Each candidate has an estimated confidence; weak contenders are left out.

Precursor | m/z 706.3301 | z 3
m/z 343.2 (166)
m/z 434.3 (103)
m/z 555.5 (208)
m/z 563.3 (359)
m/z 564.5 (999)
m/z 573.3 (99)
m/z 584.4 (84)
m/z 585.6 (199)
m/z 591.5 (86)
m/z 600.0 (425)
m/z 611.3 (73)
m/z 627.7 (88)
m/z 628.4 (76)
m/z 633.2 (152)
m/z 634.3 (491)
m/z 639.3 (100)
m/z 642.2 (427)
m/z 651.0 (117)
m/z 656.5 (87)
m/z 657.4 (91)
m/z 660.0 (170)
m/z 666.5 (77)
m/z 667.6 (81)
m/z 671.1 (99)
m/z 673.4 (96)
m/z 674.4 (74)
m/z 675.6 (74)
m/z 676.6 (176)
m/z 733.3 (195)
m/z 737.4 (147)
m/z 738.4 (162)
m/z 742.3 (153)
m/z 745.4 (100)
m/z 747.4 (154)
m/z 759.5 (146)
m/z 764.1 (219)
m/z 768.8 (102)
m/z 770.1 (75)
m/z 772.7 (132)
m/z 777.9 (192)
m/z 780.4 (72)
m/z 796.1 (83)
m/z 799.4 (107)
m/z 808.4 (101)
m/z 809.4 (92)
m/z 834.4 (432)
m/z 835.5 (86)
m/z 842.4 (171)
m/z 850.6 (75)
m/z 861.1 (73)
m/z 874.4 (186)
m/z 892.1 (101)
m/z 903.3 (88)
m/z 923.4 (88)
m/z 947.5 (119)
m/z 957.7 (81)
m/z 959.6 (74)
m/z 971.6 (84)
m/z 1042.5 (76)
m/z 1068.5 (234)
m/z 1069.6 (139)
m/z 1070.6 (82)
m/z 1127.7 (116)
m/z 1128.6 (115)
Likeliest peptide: SHTEEC(cam)LGGAQISLAEVC(cam)R
Match confidence: 99%
Other possibilities: n/a
PTMs: carbamidomethylation on C6 and carbamidomethylation on C18
Elemental formula: C85H141N27O32S2
Calculated monoisotopic mass: 2115.9677 Da
Error: +0.3 ppm
Observed mass: 2115.968 Da
Order taken from the database: S1-E5, C6-A10, C18-R19
Peak assignments:
434.3  y3
563.3  y4
634.3  y5
747.4  y6
834.4  y7
947.5  y8
584.4  b5
1042.5  b10
642.2  b12 2+
742.3  b14 2+
777.9  b15 2+
842.4  b16 2+
892.1  b17 2+
835.5  y7 isotope

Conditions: Species in the dataset: Mus musculus and Rattus norvegicus. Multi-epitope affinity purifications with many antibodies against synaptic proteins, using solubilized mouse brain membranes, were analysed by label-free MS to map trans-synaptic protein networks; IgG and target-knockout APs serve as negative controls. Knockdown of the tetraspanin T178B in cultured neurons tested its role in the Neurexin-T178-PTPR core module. Conditions of this sample: material: brain membrane fraction; treatment: affinity purification with anti-NRX1A; method: Orbitrap Elite, CID top10. Peptides were produced with trypsin as the protease. These are CID spectra. Fragment m/z values are accurate only to about 0.5.